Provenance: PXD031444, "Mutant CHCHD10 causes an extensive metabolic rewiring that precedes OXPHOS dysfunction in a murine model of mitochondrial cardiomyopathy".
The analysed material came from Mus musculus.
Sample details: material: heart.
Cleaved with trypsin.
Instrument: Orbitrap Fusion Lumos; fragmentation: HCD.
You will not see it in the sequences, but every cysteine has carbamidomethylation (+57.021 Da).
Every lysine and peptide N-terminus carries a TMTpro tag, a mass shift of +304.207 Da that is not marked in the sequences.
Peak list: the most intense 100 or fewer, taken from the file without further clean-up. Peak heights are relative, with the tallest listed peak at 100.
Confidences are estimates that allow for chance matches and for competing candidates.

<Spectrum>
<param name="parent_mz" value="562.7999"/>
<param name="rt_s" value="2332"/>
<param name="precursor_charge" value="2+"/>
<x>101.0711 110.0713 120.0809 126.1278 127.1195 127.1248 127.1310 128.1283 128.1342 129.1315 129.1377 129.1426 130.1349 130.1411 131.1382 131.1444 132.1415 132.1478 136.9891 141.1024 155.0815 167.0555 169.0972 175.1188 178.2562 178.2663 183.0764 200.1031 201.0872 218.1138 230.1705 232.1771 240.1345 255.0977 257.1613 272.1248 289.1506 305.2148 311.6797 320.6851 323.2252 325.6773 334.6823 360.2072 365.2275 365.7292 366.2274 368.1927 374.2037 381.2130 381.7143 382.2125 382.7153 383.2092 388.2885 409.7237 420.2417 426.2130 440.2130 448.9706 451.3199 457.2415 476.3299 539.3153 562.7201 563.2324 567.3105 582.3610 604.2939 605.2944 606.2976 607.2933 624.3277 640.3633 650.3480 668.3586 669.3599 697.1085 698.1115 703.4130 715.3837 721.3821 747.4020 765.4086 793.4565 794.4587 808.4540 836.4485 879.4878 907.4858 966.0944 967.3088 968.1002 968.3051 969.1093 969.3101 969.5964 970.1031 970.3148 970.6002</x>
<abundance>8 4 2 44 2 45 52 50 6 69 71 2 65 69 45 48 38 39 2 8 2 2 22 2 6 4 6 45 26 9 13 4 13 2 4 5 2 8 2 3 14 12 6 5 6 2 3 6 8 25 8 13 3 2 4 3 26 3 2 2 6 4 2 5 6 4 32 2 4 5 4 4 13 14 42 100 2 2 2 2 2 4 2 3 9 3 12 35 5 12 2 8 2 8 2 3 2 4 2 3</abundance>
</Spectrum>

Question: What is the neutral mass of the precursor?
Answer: Neutral mass = 2 × (m/z − 1.00728) = 1123.585 Da.

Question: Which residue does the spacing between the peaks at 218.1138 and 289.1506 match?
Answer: Subtraction gives 71.0368, which matches the residue mass of alanine (A) (71.0371).

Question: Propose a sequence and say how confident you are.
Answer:
* DFTPAAQA: 0.99

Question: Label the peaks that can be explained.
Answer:
imm. Q: 101.07
imm. F: 120.08
tag reporter: 126.13
tag reporter: 127.12
tag reporter: 127.12
tag reporter: 127.13
tag reporter: 128.13
tag reporter: 128.13
tag reporter: 129.13
tag reporter: 129.14
tag reporter: 129.14
tag reporter: 130.13
tag reporter: 130.14
tag reporter: 131.14
tag reporter: 131.14
tag reporter: 132.14
tag reporter: 132.15
internal-PA-CO: 141.10
internal-PA: 169.10
y2-H2O: 200.10
y2-NH3: 201.09
y2: 218.11
internal-PAA: 240.13
y3-NH3: 272.12
y3: 289.15
tag ion: 305.21
internal-PAAQ: 368.19
b1: 420.24
y5-NH3: 440.21
y5: 457.24
a2: 539.32
b2: 567.31
a3: 640.36
b3-H2O: 650.35
b3: 668.36
b3 13C: 669.36
b4-H2O: 747.40
b4: 765.41
a5: 808.45
b5: 836.45
a6: 879.49
b6: 907.49

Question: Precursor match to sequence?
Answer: The theoretical m/z is 562.7990, which gives an error of +1.6 ppm.

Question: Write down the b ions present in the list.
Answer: b1, b2, b3, b4, b5 and b6.

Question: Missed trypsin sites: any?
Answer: None were missed.